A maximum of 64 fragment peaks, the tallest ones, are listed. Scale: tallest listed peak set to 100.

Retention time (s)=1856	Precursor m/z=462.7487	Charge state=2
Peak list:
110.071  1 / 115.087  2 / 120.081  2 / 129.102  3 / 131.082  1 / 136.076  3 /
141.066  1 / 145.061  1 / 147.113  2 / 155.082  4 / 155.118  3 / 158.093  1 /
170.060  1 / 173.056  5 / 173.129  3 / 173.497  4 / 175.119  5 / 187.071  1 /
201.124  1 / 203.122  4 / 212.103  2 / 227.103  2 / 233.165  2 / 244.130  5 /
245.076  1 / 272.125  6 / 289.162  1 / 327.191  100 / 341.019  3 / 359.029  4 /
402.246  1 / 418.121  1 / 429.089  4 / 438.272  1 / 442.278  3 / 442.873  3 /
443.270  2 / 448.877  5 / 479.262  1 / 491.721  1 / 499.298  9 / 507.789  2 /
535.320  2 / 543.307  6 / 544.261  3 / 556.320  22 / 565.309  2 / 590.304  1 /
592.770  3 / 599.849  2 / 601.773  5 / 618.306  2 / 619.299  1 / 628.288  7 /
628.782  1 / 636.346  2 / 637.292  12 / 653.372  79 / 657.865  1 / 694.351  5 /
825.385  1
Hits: {"DGVPGGPGLR": 0.99}
Chemical formula: C39H65N13O13 | Monoisotopic mass: 923.4825 Da | Explained intensity: 71% | Cleavages seen: 7 of 9 | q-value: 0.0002 | Protein: Collagen type III alpha 1 chain (COL3A1, A0A8D2BLC3) | Organism: Sus scrofa | Measured neutral mass: 923.483 Da
Interpreted peaks: 175.119 = y1 | 442.278 = y4 | 499.298 = y5 | 556.320 = y6 | 653.372 = y7 | 327.191 = y7(2+) | 173.056 = b2 | 272.125 = b3 | 637.292 = b8 | 158.093 = y1-NH3 | 636.346 = y7-NH3 | 145.061 = a2 | 244.130 = a3 | 155.082 = internal PG | 212.103 = internal PGG | 479.262 = internal PGGPGL

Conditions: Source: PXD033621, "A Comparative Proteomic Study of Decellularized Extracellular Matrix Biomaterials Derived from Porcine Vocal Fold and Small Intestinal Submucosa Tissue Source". Sample species: Sus scrofa. Conditions of this sample: material: vocal fold; treatment: native (not decellularized). Enzyme used for proteolysis: trypsin. Spectra were acquired on Orbitrap Fusion.